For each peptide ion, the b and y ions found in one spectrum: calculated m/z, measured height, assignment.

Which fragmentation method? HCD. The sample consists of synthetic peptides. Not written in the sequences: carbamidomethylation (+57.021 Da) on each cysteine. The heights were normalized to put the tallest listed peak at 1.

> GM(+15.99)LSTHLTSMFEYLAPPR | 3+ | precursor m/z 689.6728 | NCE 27
175.119: 0.080 (y1)
185.116: 0.030 (y3(2+))
205.064: 0.090 (b2)
272.172: 0.030 (y2)
318.148: 0.020 (b3)
369.224: 1.000 (y3)
405.180: 0.030 (b4)
423.229: 0.030 (y7(2+))
440.262: 0.960 (y4)
538.249: 0.040 (b10(2+))
553.346: 0.530 (y5)
611.783: 0.070 (b11(2+))
643.287: 0.040 (b6)
676.305: 0.190 (b12(2+))
716.409: 0.350 (y6)
756.371: 0.030 (b7)
757.836: 0.090 (b13(2+))
814.378: 0.040 (b14(2+))
845.452: 0.210 (y7)
857.419: 0.070 (b8)
931.977: 0.040 (y16(2+))
944.451: 0.070 (b9)
992.520: 0.100 (y8)
1075.491: 0.140 (b10)
1210.593: 0.030 (y10)
1222.559: 0.090 (b11)
1351.602: 0.230 (b12)
1514.665: 0.070 (b13)

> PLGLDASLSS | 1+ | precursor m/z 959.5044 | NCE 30
211.144: 0.280 (b2)
268.166: 0.460 (b3)
381.250: 0.370 (b4)
496.277: 1.000 (b5)
567.314: 0.220 (b6)
654.346: 0.360 (b7)

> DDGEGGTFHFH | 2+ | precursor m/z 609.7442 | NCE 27
156.077: 0.260 (y1)
231.061: 0.360 (b2)
288.083: 0.400 (b3)
303.145: 0.170 (y2)
373.174: 0.020 (y6(2+))
401.685: 0.150 (y7(2+))
417.125: 0.160 (b4)
440.204: 0.170 (y3)
466.206: 0.090 (y8(2+))
474.147: 0.020 (b5)
494.717: 0.530 (y9(2+))
531.168: 0.020 (b6)
552.231: 0.170 (y10(2+))
587.273: 0.170 (y4)
632.216: 0.020 (b7)
688.320: 0.120 (y5)
745.342: 0.220 (y6)
802.363: 1.000 (y7)
916.343: 0.050 (b9)
931.406: 0.090 (y8)
988.427: 0.180 (y9)
1063.412: 0.040 (b10)

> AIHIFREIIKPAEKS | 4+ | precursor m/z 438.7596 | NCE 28
106.050: 0.100 (y1)
185.128: 0.090 (b2)
234.145: 0.100 (y2)
266.142: 0.500 (y5(2+))
322.187: 0.160 (b3)
330.190: 0.020 (y6(2+))
363.187: 0.050 (y3)
369.724: 0.010 (b6(2+))
434.245: 0.190 (b7(2+))
435.271: 0.020 (b4)
439.922: 0.060 (y11(3+))
443.274: 0.010 (y8(2+))
477.617: 0.200 (y12(3+))
490.787: 0.160 (b8(2+))
523.303: 1.000 (y13(3+))
531.277: 0.300 (y5)
547.329: 0.060 (b9(2+))
549.663: 0.030 (b14(3+))
560.998: 0.040 (y14(3+))
611.377: 0.010 (b10(2+))
659.372: 0.110 (y6)
715.922: 0.050 (y12(2+))
772.456: 0.040 (y7)
867.484: 0.020 (b7)
980.568: 0.050 (b8)
1093.652: 0.020 (b9)

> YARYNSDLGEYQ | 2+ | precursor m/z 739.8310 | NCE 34
147.076: 1.000 (y1)
235.108: 0.030 (b2)
310.140: 0.720 (y2)
391.209: 0.090 (b3)
435.691: 0.060 (b7(2+))
492.233: 0.010 (b8(2+))
496.204: 0.010 (y4)
520.743: 0.020 (b9(2+))
554.272: 0.020 (b4)
668.315: 0.060 (b5)
755.347: 0.030 (b6)
870.374: 0.780 (b7)
983.458: 0.150 (b8)
1040.480: 0.270 (b9)
1169.522: 0.860 (b10)
1244.554: 0.010 (y10)
1332.585: 0.090 (b11)

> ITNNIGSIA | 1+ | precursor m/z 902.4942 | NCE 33
215.139: 0.090 (b2)
329.182: 0.140 (b3)
443.225: 1.000 (b4)
460.277: 0.070 (y5)
556.309: 0.420 (b5)
700.362: 0.090 (b7)